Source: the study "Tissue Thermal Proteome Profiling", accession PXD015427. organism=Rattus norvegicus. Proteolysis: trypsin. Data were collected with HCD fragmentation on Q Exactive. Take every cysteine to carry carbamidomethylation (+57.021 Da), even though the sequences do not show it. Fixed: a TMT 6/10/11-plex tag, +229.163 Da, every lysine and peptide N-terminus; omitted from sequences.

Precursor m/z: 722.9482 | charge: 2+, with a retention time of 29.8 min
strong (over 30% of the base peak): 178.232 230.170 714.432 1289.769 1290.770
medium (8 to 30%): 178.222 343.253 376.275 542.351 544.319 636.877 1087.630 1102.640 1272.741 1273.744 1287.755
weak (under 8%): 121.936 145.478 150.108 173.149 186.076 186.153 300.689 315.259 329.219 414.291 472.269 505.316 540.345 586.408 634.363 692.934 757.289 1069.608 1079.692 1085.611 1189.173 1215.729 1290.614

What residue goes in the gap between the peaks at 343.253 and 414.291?
The residue matching the gap of 71.038 is alanine (A), residue mass 71.037.

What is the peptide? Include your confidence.
LAQIREEK
Chance of being right: 98%

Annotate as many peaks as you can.
230.170 -> intact tag; 315.259 -> a1; 343.253 -> b1; 376.275 -> y1; 414.291 -> b2; 505.316 -> y2; 542.351 -> b3; 634.363 -> y3; 714.432 -> prec-NH3++; 1069.608 -> b7; 1085.611 -> y7-NH3; 1102.640 -> y7

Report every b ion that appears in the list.
b1, b2, b3 and b7.